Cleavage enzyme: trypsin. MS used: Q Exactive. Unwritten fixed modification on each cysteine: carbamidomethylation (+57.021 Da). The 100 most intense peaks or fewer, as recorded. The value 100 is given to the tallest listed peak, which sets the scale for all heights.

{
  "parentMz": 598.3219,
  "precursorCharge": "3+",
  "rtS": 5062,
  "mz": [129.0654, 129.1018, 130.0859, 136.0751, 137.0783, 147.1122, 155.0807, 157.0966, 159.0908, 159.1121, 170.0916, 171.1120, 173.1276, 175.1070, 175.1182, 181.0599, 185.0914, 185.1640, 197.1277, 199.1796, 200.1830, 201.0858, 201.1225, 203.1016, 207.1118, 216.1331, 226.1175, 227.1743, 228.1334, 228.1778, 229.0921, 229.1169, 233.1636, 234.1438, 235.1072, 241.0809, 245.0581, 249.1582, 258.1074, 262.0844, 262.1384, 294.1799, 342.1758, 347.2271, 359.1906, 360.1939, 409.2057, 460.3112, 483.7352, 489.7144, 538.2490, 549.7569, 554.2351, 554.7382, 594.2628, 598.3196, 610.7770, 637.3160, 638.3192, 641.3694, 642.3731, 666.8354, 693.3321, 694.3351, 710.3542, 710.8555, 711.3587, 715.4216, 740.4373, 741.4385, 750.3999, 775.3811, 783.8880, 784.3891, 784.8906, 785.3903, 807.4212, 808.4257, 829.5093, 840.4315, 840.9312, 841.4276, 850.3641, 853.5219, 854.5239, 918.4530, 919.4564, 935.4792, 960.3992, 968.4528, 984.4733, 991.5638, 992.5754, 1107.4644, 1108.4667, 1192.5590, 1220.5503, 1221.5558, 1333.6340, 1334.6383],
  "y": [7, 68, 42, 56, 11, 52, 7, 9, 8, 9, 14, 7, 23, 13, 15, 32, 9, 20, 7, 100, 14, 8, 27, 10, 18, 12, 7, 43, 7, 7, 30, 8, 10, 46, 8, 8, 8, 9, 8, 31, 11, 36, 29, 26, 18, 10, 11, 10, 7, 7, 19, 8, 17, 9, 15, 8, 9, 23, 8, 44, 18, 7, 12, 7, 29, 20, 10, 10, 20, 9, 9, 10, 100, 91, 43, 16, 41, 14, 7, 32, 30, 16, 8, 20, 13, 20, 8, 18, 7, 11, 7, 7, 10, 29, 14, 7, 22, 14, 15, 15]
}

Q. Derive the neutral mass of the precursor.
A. 1791.944 Da [(m/z − 1.00728) × 3].

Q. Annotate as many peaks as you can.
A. 147.1122 y1 +K, 234.1438 y2 +S, 347.2271 y3 +L, 460.3112 y4 +I, 666.8354 y11^2, 710.3542 y12^2 +S, 783.8880 y13^2 +F, 840.4315 y14^2 +L, 227.1743 b2 +IL, 1333.6340 b11, 129.1018 y1-H2O, 130.0859 y1-NH3, 216.1331 y2-H2O, 775.3811 y13-NH3^2, 199.1796 a2, 598.3196 precursor^3, 200.1830 a2+i, 228.1778 b2+i, 710.8555 y12^2+i, 711.3587 y12^2+2i, 784.3891 y13^2+i, 784.8906 y13^2+2i, 785.3903 y13^2+3i, 840.9312 y14^2+i, 841.4276 y14^2+2i, 1334.6383 b11+i

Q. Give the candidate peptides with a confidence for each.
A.
1. ILFSSRDEQQEILSK (99%)
Further peaks fit a co-eluting peptide: NM[+15.9949]QGLVEDFK, 2+, precursor 598.78. Ions: 262.0844 b2, 294.1799 y2, 409.2057 y3, 538.2490 y4, 637.3160 y5, 750.3999 y6, 807.4212 y7, 935.4792 y8